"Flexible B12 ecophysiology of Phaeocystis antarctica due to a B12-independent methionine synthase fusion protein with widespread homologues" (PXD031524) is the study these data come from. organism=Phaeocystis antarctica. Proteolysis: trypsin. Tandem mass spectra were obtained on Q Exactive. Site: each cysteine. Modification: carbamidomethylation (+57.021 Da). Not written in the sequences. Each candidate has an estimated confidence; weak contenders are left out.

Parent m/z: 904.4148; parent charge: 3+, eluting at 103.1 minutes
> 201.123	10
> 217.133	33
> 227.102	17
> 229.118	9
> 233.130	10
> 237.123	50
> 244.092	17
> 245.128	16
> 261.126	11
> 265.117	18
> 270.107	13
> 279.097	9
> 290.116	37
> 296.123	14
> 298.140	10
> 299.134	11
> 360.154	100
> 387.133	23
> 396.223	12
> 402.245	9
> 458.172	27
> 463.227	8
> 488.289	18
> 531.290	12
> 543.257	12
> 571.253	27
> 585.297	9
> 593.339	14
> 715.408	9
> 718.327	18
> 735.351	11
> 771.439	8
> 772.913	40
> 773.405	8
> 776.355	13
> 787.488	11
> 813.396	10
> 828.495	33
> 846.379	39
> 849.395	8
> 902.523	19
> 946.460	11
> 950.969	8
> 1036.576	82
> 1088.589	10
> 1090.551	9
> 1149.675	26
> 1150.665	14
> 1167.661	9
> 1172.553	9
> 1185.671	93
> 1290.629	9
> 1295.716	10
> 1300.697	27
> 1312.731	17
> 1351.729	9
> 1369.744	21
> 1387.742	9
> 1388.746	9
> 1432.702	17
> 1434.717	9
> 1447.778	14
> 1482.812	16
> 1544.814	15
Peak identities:
| m/z | ion |
|---|---|
| 296.123 | y2 +YN |
| 776.355 | y6 |
| 946.460 | y8 +GI |
| 387.133 | b3 +CPE |
| 458.172 | b4 +A |
| 571.253 | b5 +L |
| 718.327 | b6 +F |
| 846.379 | b7 +Q |
| 279.097 | y2-NH3 |
| 543.257 | a5 |
Match: CPEALFQPSFLGM[+15.9949]EAAGIHELTYN (highly likely)
Calculated mass: 2710.2407 Da
Error: -6.7 ppm
Intensity explained: 16%
Bonds covered: 8 of 23
Protein match: Actin (PANT1444_LOCUS18605, A0A6T7U5C1)
Position in protein: 258-281
Neutral mass: 2710.223 Da
Termini: one end was not made by the enzyme
Order not shown by the fragments: C1-E3, P8-A16, G17-I18, H19-T22, Y23-N24